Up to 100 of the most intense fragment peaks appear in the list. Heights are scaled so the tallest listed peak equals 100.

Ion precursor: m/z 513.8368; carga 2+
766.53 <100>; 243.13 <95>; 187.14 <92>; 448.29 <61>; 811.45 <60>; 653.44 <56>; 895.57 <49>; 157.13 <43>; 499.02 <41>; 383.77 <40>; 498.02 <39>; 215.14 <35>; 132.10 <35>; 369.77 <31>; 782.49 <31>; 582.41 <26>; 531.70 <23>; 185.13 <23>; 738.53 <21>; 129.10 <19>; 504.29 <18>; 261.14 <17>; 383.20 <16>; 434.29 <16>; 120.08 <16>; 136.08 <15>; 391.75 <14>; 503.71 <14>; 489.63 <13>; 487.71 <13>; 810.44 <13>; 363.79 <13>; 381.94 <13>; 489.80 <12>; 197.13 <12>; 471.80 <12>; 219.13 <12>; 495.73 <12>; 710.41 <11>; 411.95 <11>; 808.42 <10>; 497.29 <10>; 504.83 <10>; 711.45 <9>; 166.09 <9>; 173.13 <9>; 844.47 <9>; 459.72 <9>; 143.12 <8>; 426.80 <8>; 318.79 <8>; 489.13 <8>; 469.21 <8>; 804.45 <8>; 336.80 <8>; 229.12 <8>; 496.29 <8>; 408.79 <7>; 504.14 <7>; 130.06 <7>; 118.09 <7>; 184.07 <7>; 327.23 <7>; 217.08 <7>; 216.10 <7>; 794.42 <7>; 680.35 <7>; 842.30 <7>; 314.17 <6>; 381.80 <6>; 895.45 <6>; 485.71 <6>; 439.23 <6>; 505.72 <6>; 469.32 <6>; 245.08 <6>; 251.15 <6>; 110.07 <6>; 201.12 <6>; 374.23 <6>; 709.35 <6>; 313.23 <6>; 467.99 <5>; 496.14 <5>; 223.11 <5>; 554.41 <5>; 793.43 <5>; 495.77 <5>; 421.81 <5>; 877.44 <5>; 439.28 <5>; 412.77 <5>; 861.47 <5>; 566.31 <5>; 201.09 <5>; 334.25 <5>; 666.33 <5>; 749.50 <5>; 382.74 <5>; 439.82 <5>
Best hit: KRLAIALEL
Confidence in the match: 99%
Close rivals: none found
Elemental formula: C47H87N13O12
Calculated mass: 1025.6597 Da
Observed mass: 1025.659 Da
Order not shown by the fragments: K1-A4
Labelled peaks: 132.10 y1 | 261.14 y2 | 374.23 y3 | 469.32 b4 | 582.41 b5 | 653.44 b6 | 327.23 b6++ | 766.53 b7 | 383.77 b7++ | 895.57 b8 | 448.29 b8++ | 243.13 y2-H2O | 749.50 b7-NH3 | 439.28 b8-H2O++ | 554.41 a5 | 738.53 a7 | 504.83 p-H2O++ | 314.17 internal ALE

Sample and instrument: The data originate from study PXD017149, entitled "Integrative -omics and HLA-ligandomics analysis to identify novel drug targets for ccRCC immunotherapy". organism=Homo sapiens. Enzyme field: none; sample not digested. Acquisition details: instrument LTQ Orbitrap, fragmentation HCD.